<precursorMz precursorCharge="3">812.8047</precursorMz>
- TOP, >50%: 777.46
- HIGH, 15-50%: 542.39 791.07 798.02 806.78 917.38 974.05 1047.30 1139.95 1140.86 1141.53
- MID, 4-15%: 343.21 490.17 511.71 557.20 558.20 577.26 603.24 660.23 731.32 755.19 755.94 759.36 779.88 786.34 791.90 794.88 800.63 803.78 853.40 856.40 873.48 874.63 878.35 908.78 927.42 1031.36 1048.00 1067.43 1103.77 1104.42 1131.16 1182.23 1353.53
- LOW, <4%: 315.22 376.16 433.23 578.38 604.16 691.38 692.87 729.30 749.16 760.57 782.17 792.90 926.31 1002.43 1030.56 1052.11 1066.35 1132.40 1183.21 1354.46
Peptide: (tmt)-LFLQFTTGTDRAPVGGLGK(tmt), almost certain, 99%
Modified residues: a TMT 6/10/11-plex tag on the N-terminus and a TMT 6/10/11-plex tag on K19
Matched intensity: 41%
Bonds covered: 12 of 18
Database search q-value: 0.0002
Protein: Ubiquitin-protein ligase E3A (Ube3a, O08759)
Species: Mus musculus
Precursor neutral mass: 2435.392 Da
Order taken from the database: L3-Q4, T7-D10, G15-L17
Fragment matches: 315.22 (a(1)) | 343.21 (b(1)) | 376.16 (y(1)) | 433.23 (y(2)) | 490.17 (b(2)) | 542.39 (y(9)++) | 603.24 (y(4) or b(3)) | 660.23 (y(5)) | 729.30 (y(13)++) | 731.32 (b(4)) | 755.19 (b(11)++) | 759.36 (y(6)) | 779.88 (y(14)++) | 791.07 (b(12)++) | 806.78 (precursor-H2O+++) | 853.40 (y(15)++) | 856.40 (y(7)) | 878.35 (b(5)) | 917.38 (y(16)++ or b(15)++) | 927.42 (y(8)) | 974.05 (y(17)++) | 1002.43 (b(17)++) | 1047.30 (y(18)++) | 1353.53 (b(10)) | 1354.46 (b(10) iso1)

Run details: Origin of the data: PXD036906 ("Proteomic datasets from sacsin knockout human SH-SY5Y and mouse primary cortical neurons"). Species sampled: Mus musculus. Proteolysis was carried out with trypsin. The data were collected using CID fragmentation. Fragment masses are of low resolution, good to about 0.5 m/z.